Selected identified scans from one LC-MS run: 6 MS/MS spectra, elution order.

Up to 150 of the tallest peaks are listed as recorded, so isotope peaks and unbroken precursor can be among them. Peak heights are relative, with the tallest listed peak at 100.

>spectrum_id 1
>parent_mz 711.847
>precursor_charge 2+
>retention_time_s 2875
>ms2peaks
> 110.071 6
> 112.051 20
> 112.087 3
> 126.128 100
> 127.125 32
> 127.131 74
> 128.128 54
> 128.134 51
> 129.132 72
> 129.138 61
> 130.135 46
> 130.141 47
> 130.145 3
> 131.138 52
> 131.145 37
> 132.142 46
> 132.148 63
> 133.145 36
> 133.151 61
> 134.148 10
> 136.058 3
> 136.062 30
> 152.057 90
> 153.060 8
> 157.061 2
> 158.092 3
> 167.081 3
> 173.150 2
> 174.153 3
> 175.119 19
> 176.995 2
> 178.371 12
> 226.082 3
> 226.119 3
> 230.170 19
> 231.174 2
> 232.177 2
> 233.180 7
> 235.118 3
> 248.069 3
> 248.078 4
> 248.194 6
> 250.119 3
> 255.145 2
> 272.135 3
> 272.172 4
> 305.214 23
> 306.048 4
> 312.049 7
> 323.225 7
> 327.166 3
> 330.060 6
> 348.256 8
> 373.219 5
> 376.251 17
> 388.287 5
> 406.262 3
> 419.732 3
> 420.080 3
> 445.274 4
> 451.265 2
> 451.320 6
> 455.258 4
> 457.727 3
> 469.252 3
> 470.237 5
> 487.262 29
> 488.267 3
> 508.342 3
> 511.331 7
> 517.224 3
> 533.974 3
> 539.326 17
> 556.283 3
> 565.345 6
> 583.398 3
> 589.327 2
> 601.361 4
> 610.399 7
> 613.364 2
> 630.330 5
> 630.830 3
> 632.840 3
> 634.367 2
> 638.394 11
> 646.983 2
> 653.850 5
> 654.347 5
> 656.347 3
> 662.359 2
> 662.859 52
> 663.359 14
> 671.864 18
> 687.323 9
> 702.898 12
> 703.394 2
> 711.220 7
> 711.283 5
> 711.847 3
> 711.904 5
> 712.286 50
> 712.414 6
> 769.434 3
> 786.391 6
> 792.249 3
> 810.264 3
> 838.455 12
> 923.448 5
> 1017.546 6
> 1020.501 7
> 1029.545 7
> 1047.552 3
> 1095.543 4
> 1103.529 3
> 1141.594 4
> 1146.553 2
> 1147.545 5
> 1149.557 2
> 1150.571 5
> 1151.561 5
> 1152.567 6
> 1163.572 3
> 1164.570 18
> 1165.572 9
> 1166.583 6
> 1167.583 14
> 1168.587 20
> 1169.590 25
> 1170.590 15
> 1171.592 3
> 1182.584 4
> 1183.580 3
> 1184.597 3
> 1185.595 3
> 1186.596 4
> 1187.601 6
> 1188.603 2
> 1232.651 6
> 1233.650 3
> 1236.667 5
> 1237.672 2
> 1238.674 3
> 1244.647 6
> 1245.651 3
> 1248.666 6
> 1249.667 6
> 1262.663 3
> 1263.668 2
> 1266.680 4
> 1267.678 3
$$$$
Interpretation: (+304.21)-PHVMS(+79.97)PTNR [99%]
Bonds covered: 5 of 8
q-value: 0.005
Precursor neutral mass: 1421.679 Da
Fragment annotation: 110.07 -> H immonium, 112.09 -> R-NH3 immonium, 126.13 -> tag reporter, 127.13 -> tag reporter, 127.13 -> tag reporter, 128.13 -> tag reporter, 128.13 -> tag reporter, 129.13 -> tag reporter, 129.14 -> tag reporter, 130.14 -> tag reporter, 130.14 -> tag reporter, 130.15 -> tag reporter, 131.14 -> tag reporter, 131.15 -> tag reporter, 132.14 -> tag reporter, 132.15 -> tag reporter, 133.15 -> tag reporter, 133.15 -> tag reporter, 134.15 -> tag reporter, 158.09 -> y1-NH3, 175.12 -> y1, 272.14 -> y2-NH3, 305.21 -> intact tag, 419.73 -> b5-H3PO4²⁺, 469.25 -> y4-H2O, 470.24 -> y4-NH3, 487.26 -> y4, 488.27 -> y4 isotope, 511.33 -> a2, 539.33 -> b2, 556.28 -> y5-H3PO4, 610.40 -> a3, 638.39 -> b3, 662.86 -> prec-H3PO4²⁺, 663.36 -> prec-H3PO4²⁺ isotope, 687.32 -> y6-H3PO4, 711.85 -> prec²⁺, 769.43 -> b4, 786.39 -> y7-H3PO4, 838.46 -> b5-H3PO4, 923.45 -> y8-H3PO4

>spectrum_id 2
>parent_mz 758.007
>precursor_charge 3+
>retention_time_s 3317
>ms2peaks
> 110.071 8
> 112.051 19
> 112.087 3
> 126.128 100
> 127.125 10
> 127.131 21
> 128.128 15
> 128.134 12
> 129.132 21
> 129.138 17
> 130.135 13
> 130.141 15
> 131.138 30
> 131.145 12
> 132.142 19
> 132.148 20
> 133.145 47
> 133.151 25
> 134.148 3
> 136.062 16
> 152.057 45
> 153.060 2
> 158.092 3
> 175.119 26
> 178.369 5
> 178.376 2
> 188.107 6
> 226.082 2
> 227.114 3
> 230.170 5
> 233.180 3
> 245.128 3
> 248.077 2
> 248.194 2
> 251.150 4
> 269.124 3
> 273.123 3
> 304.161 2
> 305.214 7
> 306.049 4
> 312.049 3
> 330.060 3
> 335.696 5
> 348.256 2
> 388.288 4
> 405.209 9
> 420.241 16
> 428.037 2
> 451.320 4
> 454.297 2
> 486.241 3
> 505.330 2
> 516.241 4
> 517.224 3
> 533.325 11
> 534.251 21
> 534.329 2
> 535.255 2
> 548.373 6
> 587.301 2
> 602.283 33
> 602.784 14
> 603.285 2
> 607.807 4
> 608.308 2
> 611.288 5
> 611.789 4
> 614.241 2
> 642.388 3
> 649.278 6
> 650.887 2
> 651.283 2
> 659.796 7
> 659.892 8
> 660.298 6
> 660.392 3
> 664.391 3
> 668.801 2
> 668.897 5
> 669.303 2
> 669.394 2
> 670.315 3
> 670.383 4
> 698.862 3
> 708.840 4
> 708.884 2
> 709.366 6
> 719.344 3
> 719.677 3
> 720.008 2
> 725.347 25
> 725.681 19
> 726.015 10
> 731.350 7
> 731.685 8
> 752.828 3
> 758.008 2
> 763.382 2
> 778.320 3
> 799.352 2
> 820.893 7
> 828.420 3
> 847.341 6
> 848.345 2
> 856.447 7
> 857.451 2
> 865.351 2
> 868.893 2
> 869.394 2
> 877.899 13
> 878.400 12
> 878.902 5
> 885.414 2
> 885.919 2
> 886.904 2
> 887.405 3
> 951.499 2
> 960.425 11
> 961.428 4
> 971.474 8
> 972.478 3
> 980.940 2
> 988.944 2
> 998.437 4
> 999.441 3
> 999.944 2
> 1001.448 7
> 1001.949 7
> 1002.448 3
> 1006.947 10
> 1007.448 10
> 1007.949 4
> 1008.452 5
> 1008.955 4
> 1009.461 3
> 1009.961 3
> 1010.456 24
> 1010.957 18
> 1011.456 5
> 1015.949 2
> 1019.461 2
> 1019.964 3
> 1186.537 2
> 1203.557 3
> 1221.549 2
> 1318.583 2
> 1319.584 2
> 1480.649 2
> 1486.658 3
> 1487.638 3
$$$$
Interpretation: (+304.21)-DLHADDSRIS(+79.97)EDETER [95%]
Bonds covered: 12 of 15
Precursor neutral mass: 2270.999 Da
Fragment annotation: 110.07 -> H immonium, 112.09 -> R-NH3 immonium, 126.13 -> tag reporter, 127.13 -> tag reporter, 127.13 -> tag reporter, 128.13 -> tag reporter, 128.13 -> tag reporter, 129.13 -> tag reporter, 129.14 -> tag reporter, 130.14 -> tag reporter, 130.14 -> tag reporter, 131.14 -> tag reporter, 131.15 -> tag reporter, 132.14 -> tag reporter, 132.15 -> tag reporter, 133.15 -> tag reporter, 133.15 -> tag reporter, 134.15 -> tag reporter, 158.09 -> y1-NH3, 175.12 -> y1, 251.15 -> int(LH), 304.16 -> y2, 305.21 -> intact tag, 335.70 -> b3²⁺, 405.21 -> y3, 420.24 -> b1, 486.24 -> b6²⁺, 505.33 -> a2, 516.24 -> y4-H2O, 517.22 -> y4-NH3, 533.33 -> b2, 534.25 -> y4, 534.33 -> b2 isotope, 535.26 -> y4 isotope, 602.28 -> y10-H3PO4²⁺, 602.78 -> y10-H3PO4²⁺ isotope, 603.29 -> y10-H3PO4²⁺ 2nd isotope, 607.81 -> b8²⁺, 608.31 -> b8²⁺ isotope, 642.39 -> a3, 649.28 -> y5, 659.80 -> y11-H3PO4²⁺, 660.30 -> y11-H3PO4²⁺ isotope, 670.38 -> b3, 698.86 -> b10-H3PO4²⁺, 725.35 -> prec-H3PO4³⁺, 725.68 -> prec-H3PO4³⁺ isotope, 726.02 -> prec-H3PO4³⁺ 2nd isotope, 752.83 -> y13-H3PO4²⁺, 758.01 -> prec³⁺, 763.38 -> b11-H3PO4²⁺, 778.32 -> y6, 820.89 -> b12-H3PO4²⁺, 847.34 -> y7-H3PO4, 848.35 -> y7-H3PO4 isotope, 856.45 -> b5, 857.45 -> b5 isotope, 877.90 -> y15-H3PO4²⁺, 878.40 -> y15-H3PO4²⁺ isotope, 878.90 -> y15-H3PO4²⁺ 2nd isotope, 885.41 -> b13-H3PO4²⁺, 885.92 -> b13-H3PO4²⁺ isotope, 960.43 -> y8-H3PO4, 961.43 -> y8-H3PO4 isotope, 971.47 -> b6, 972.48 -> b6 isotope, 1203.56 -> y10-H3PO4, 1318.58 -> y11-H3PO4, 1319.58 -> y11-H3PO4 isotope

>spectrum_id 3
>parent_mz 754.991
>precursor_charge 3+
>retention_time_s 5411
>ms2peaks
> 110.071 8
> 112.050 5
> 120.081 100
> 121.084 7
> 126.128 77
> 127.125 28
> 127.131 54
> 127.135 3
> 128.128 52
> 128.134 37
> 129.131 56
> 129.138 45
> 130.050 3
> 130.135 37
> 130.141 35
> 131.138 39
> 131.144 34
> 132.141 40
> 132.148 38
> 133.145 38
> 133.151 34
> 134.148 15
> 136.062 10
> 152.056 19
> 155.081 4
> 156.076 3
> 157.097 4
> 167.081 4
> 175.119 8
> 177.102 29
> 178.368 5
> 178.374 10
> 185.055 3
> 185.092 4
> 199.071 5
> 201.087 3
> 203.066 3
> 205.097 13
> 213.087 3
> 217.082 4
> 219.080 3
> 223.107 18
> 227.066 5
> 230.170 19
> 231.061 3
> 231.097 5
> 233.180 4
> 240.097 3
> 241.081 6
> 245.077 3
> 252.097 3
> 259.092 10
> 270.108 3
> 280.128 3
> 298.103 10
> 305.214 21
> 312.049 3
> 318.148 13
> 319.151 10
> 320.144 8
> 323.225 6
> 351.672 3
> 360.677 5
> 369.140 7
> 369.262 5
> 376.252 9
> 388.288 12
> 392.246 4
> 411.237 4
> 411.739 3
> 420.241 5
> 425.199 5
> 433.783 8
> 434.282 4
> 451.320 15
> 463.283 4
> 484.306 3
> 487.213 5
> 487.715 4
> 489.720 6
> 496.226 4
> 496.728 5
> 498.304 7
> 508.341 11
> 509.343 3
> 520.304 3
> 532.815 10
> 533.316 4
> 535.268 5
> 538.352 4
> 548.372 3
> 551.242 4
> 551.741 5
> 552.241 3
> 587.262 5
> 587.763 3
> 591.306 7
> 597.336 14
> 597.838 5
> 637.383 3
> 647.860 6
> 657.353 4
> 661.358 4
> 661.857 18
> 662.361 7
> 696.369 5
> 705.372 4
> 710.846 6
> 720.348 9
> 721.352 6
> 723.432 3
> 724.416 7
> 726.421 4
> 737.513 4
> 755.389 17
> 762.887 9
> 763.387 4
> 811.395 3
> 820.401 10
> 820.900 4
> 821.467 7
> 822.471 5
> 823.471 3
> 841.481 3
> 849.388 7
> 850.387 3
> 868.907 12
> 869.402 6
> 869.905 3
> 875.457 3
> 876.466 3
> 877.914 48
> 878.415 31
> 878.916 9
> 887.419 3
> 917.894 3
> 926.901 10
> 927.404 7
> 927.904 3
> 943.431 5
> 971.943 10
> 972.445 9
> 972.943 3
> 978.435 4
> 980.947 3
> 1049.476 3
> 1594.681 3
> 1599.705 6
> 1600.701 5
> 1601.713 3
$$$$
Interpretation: (+304.21)-K(+304.21)EES(+79.97)EESDDDMGFG [99%]
Bonds covered: 7 of 13
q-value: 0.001
Precursor neutral mass: 2261.951 Da
Fragment annotation: 120.08 -> F immonium, 121.08 -> F immonium isotope, 126.13 -> tag reporter, 127.13 -> tag reporter, 127.13 -> tag reporter, 127.14 -> tag reporter, 128.13 -> tag reporter, 128.13 -> tag reporter, 129.13 -> tag reporter, 129.14 -> tag reporter, 130.14 -> tag reporter, 130.14 -> tag reporter, 131.14 -> tag reporter, 131.14 -> tag reporter, 132.14 -> tag reporter, 132.15 -> tag reporter, 133.15 -> tag reporter, 133.15 -> tag reporter, 134.15 -> tag reporter, 205.10 -> y2-H2O, 223.11 -> y2, 280.13 -> y3, 305.21 -> intact tag, 369.26 -> b1²⁺, 433.78 -> b2²⁺, 434.28 -> b2²⁺ isotope, 498.30 -> b3²⁺, 532.82 -> b4-H3PO4²⁺, 533.32 -> b4-H3PO4²⁺ isotope, 597.34 -> b5-H3PO4²⁺, 597.84 -> b5-H3PO4²⁺ isotope, 661.86 -> b6-H3PO4²⁺, 662.36 -> b6-H3PO4²⁺ isotope, 705.37 -> b7-H3PO4²⁺, 710.85 -> b6²⁺, 737.51 -> b1, 762.89 -> b8-H3PO4²⁺, 763.39 -> b8-H3PO4²⁺ isotope, 820.40 -> b9-H3PO4²⁺, 820.90 -> b9-H3PO4²⁺ isotope, 877.91 -> b10-H3PO4²⁺, 878.42 -> b10-H3PO4²⁺ isotope, 878.92 -> b10-H3PO4²⁺ 2nd isotope, 917.89 -> b10-H2O²⁺, 926.90 -> b10²⁺, 927.40 -> b10²⁺ isotope, 927.90 -> b10²⁺ 2nd isotope, 943.43 -> b11-H3PO4²⁺, 971.94 -> b12-H3PO4²⁺, 972.45 -> b12-H3PO4²⁺ isotope, 972.94 -> b12-H3PO4²⁺ 2nd isotope

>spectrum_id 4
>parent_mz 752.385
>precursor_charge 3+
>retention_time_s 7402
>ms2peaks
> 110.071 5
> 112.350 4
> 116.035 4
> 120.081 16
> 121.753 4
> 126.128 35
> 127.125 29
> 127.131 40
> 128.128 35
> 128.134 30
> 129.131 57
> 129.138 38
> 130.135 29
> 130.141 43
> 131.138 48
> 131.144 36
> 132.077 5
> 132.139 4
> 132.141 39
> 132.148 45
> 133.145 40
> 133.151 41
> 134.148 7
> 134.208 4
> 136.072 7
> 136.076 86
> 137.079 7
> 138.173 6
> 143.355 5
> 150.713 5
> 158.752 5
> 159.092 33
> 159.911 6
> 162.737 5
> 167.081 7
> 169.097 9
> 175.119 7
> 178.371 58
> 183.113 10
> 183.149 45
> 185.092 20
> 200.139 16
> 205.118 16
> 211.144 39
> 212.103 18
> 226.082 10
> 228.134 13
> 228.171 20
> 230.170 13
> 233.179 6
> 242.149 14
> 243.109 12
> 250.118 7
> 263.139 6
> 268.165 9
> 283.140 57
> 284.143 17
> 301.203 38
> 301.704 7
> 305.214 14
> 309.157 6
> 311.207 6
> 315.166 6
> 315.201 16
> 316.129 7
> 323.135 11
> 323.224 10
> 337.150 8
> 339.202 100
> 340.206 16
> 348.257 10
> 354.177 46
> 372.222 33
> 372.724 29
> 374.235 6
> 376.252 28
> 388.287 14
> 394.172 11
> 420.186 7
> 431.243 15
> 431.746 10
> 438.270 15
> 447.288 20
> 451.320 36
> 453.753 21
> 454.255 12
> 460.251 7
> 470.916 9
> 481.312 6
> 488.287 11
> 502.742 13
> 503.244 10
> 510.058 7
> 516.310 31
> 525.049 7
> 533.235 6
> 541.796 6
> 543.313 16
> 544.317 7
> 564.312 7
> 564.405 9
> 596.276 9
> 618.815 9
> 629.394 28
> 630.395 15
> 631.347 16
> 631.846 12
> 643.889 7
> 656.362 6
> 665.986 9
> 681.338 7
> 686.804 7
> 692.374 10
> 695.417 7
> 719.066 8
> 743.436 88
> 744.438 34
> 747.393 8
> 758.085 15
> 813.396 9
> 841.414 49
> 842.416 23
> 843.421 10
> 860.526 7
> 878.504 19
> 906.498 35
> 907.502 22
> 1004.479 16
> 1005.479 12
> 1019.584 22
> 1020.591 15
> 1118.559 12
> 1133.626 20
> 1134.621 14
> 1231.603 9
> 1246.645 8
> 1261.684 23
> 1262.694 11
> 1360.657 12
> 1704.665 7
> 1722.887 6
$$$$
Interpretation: (+304.21)-AAS(+79.97)LNYLNQPNAAPLQVS [99%]
Bonds covered: 7 of 17
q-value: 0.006
Precursor neutral mass: 2254.133 Da
Fragment annotation: 126.13 -> tag reporter, 127.13 -> tag reporter, 127.13 -> tag reporter, 128.13 -> tag reporter, 128.13 -> tag reporter, 129.13 -> tag reporter, 129.14 -> tag reporter, 130.14 -> tag reporter, 130.14 -> tag reporter, 131.14 -> tag reporter, 131.14 -> tag reporter, 132.14 -> tag reporter, 132.14 -> tag reporter, 132.15 -> tag reporter, 133.15 -> tag reporter, 133.15 -> tag reporter, 134.15 -> tag reporter, 136.08 -> Y immonium, 137.08 -> Y immonium isotope, 205.12 -> y2, 283.14 -> int(PNA), 284.14 -> int(PNA) isotope, 305.21 -> intact tag, 315.17 -> y3-H2O, 339.20 -> int(PLQ), 340.21 -> int(PLQ) isotope, 348.26 -> a1, 354.18 -> int(PNAA), 376.25 -> b1, 438.27 -> int(PLQV), 447.29 -> b2, 516.31 -> b3-H3PO4, 543.31 -> y5, 544.32 -> y5 isotope, 564.31 -> int(PNAAPL), 596.28 -> b3-H2O, 629.39 -> b4-H3PO4, 630.40 -> b4-H3PO4 isotope, 743.44 -> b5-H3PO4, 744.44 -> b5-H3PO4 isotope, 841.41 -> b5, 842.42 -> b5 isotope, 843.42 -> b5 2nd isotope, 906.50 -> b6-H3PO4, 907.50 -> b6-H3PO4 isotope, 1004.48 -> b6, 1005.48 -> b6 isotope, 1019.58 -> b7-H3PO4, 1020.59 -> b7-H3PO4 isotope, 1133.63 -> b8-H3PO4, 1134.62 -> b8-H3PO4 isotope, 1231.60 -> b8, 1261.68 -> b9-H3PO4, 1262.69 -> b9-H3PO4 isotope

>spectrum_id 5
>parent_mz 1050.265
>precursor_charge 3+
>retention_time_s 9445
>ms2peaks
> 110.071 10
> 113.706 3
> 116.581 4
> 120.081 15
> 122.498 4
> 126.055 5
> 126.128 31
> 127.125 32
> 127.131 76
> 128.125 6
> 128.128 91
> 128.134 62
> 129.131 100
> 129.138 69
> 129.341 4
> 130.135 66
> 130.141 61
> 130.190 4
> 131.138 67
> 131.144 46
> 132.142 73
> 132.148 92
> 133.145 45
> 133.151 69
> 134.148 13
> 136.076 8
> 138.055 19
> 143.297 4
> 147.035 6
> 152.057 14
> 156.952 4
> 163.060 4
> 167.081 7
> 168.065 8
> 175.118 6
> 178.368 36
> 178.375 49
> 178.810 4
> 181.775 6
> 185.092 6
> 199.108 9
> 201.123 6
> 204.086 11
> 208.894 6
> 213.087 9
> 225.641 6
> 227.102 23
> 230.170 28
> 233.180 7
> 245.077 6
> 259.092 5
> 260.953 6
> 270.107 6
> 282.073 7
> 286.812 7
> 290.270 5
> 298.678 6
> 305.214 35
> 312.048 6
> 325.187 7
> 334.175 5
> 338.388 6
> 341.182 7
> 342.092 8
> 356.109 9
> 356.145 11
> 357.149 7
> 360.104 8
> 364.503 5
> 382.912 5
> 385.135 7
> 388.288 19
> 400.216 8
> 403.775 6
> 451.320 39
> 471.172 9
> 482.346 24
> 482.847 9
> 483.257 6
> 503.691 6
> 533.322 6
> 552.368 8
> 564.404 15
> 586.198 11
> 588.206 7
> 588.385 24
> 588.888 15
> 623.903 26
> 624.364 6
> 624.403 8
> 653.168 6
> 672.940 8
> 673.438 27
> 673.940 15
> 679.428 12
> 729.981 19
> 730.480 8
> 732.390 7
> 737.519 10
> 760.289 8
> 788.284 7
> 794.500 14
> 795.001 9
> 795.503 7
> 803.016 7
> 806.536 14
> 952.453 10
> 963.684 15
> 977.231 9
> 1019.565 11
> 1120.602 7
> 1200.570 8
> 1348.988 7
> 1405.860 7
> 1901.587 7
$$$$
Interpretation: (+304.21)-K(+304.21)LLPDAVLEQLTTAS(+79.97)EADIK(+304.21) via the M+1 peak [85%] / (+304.21)-K(+304.21)LLPDAVLEQLTT(+79.97)ASEADIK(+304.21) via the M+1 peak [5%]
Bonds covered: 10 of 19
Precursor neutral mass: 3147.773 Da (M+1 peak)
Fragment annotation (best match): 126.13 -> tag reporter, 127.13 -> tag reporter, 127.13 -> tag reporter, 128.13 -> tag reporter, 128.13 -> tag reporter, 128.13 -> tag reporter, 129.13 -> tag reporter, 129.14 -> tag reporter, 130.14 -> tag reporter, 130.14 -> tag reporter, 131.14 -> tag reporter, 131.14 -> tag reporter, 132.14 -> tag reporter, 132.15 -> tag reporter, 133.15 -> tag reporter, 133.15 -> tag reporter, 134.15 -> tag reporter, 305.21 -> intact tag, 451.32 -> y1, 482.35 -> b3²⁺, 482.85 -> b3²⁺ isotope, 564.40 -> y2, 588.39 -> b5²⁺, 588.89 -> b5²⁺ isotope, 623.90 -> b6²⁺, 624.40 -> b6²⁺ isotope, 673.44 -> b7²⁺, 673.94 -> b7²⁺ isotope, 679.43 -> y3, 729.98 -> b8²⁺, 730.48 -> b8²⁺ isotope, 737.52 -> b1, 794.50 -> b9²⁺, 795.00 -> b9²⁺ isotope, 795.50 -> b9²⁺ 2nd isotope, 963.68 -> b3, 1019.57 -> y7-H3PO4

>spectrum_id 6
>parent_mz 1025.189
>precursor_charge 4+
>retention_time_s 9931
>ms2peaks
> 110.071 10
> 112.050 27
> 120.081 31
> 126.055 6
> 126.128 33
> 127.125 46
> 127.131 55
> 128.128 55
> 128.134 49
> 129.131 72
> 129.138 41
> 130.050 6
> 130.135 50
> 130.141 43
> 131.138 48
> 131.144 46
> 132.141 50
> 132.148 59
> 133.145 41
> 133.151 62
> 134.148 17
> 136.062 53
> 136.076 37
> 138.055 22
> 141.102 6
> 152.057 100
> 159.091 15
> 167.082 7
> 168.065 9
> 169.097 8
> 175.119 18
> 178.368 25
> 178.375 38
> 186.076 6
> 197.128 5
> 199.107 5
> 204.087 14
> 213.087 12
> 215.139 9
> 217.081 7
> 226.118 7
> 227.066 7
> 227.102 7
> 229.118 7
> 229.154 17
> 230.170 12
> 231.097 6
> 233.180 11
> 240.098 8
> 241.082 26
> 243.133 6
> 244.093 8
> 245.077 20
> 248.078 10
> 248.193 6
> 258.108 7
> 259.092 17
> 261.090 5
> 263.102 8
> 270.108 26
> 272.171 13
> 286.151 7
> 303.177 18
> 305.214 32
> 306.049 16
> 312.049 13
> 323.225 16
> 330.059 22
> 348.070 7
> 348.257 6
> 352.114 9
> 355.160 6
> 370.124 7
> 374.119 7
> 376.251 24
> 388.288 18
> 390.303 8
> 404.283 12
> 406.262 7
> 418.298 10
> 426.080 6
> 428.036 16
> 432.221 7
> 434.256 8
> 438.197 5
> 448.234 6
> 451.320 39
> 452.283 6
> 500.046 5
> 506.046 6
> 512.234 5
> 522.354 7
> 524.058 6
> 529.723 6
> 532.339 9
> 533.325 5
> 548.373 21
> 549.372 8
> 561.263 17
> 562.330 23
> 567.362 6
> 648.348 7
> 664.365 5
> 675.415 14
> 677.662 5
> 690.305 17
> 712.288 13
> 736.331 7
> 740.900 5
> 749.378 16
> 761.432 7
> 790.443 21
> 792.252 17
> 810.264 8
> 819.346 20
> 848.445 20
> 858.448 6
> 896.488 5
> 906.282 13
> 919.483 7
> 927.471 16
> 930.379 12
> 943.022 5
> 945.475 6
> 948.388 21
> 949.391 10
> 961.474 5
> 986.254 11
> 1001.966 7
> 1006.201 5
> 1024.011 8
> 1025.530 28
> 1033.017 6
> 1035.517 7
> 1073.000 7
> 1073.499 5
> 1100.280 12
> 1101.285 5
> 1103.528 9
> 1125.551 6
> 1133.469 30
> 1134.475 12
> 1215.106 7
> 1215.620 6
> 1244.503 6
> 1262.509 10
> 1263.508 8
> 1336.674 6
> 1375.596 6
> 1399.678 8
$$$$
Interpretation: (+304.21)-AWLDEDS(+79.97)NLS(+79.97)PS(+79.97)PLRDLPGDLEGQEEEEEQR [85%]
Bonds covered: 15 of 30
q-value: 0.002
Precursor neutral mass: 4096.727 Da
Fragment annotation: 126.13 -> tag reporter, 127.13 -> tag reporter, 127.13 -> tag reporter, 128.13 -> tag reporter, 128.13 -> tag reporter, 129.13 -> tag reporter, 129.14 -> tag reporter, 130.14 -> tag reporter, 130.14 -> tag reporter, 131.14 -> tag reporter, 131.14 -> tag reporter, 132.14 -> tag reporter, 132.15 -> tag reporter, 133.15 -> tag reporter, 133.15 -> tag reporter, 134.15 -> tag reporter, 159.09 -> W immonium, 175.12 -> y1, 270.11 -> int(PGD), 286.15 -> y2-NH3, 303.18 -> y2, 305.21 -> intact tag, 348.26 -> a1, 376.25 -> b1, 432.22 -> y3, 512.23 -> int(PGDLE), 529.72 -> y8-H2O²⁺, 561.26 -> y4, 562.33 -> b2, 675.42 -> b3, 690.31 -> y5, 790.44 -> b4, 819.35 -> y6, 919.48 -> b5, 930.38 -> y7-H2O, 948.39 -> y7, 949.39 -> y7 isotope, 1103.53 -> b7-H3PO4, 1133.47 -> y9, 1134.48 -> y9 isotope, 1244.50 -> y10-H2O, 1262.51 -> y10, 1263.51 -> y10 isotope, 1375.60 -> y11

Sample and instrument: Material from Mus musculus was analysed. Conditions of this sample: material: pancreas tissue; extract: phosphopeptide enrichment (Fe-NTA). Proteins were subjected to digestion with trypsin. The instrument in this experiment was Orbitrap Fusion Lumos; ions were fragmented by HCD.